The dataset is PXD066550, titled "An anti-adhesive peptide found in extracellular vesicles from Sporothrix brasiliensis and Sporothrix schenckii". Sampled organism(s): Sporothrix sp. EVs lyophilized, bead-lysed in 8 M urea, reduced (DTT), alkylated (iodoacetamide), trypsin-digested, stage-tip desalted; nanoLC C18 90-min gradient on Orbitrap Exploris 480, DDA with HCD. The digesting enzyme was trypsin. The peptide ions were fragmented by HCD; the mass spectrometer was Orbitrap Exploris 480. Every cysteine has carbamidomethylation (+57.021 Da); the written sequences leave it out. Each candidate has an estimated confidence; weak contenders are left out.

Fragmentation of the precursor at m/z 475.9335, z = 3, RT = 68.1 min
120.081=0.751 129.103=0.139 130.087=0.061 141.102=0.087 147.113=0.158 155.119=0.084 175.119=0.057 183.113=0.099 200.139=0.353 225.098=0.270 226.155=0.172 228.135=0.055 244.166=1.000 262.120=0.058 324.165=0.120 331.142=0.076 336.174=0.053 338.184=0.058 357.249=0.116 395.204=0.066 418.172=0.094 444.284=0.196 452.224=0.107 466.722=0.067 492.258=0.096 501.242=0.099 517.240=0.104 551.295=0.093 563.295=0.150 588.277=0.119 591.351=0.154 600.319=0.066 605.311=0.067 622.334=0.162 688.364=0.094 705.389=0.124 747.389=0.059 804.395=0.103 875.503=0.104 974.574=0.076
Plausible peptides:
  NLSHVAVNFSLPK, very high
Modified residues: none
Chemical formula: C65H104N18O18
Precursor error: +0.8 ppm
Explained intensity: 76%
Backbone bonds with an ion: 10 of 12
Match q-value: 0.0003
Protein match: 60S ribosomal protein L9B (RPL9B, A0ABP0CZ82)
Residues: 37-49
What each peak is:
147.113  y1
244.166  y2
357.249  y3
444.284  y4
591.351  y5
705.389  y6
875.503  y8
974.574  y9
228.135  b2
452.224  b4
551.295  b5
622.334  b6
129.103  y1-H2O
130.087  y1-NH3
226.155  y2-H2O
688.364  y6-NH3
605.311  b6-NH3
200.139  a2
225.098  int. SH
262.120  int. NF
324.165  int. SHV
338.184  int. LSH
395.204  int. SHVA
120.081  imm(F)